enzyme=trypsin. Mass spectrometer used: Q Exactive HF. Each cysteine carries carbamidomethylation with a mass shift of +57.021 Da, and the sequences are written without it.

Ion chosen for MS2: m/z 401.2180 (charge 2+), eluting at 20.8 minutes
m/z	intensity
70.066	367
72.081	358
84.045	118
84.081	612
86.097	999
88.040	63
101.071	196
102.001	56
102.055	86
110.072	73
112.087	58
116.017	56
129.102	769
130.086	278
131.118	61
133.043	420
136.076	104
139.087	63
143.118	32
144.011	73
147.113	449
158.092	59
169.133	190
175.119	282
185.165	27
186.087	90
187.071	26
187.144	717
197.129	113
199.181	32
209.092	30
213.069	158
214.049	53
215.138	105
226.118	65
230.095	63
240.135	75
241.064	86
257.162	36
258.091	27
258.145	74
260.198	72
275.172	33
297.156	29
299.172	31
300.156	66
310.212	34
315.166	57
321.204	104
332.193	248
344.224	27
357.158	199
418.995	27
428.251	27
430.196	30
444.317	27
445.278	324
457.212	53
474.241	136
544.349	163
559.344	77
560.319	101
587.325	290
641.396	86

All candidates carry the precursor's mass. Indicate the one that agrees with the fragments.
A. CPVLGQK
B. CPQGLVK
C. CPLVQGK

CPVLGQK, choice A. Matching the b and y ions to the spectrum gives 9 for A, 5 for B and 6 for C.

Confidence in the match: 99%
Labelled peaks:
| m/z | ion |
|---|---|
| 147.11 | y1 |
| 275.17 | y2 |
| 332.19 | y3 |
| 445.28 | y4 |
| 544.35 | y5 |
| 641.40 | y6 |
| 321.20 | y6 2+ |
| 258.09 | b2 |
| 357.16 | b3 |
| 129.10 | y1-H2O |
| 130.09 | y1-NH3 |
| 257.16 | y2-H2O |
| 258.15 | y2-NH3 |
| 315.17 | y3-NH3 |
| 428.25 | y4-NH3 |
| 133.04 | a1 |
| 230.10 | a2 |
| 158.09 | internal GQ-CO |
| 169.13 | internal PV-CO |
| 186.09 | internal GQ |
| 197.13 | internal PV |
| 299.17 | internal LGQ |
| 310.21 | internal PVL |
| 70.07 | immonium P |
| 72.08 | immonium V |
| 84.05 | immonium Q-NH3 |
| 84.08 | immonium K-NH3 |
| 86.10 | immonium L/I |
| 101.07 | immonium Q |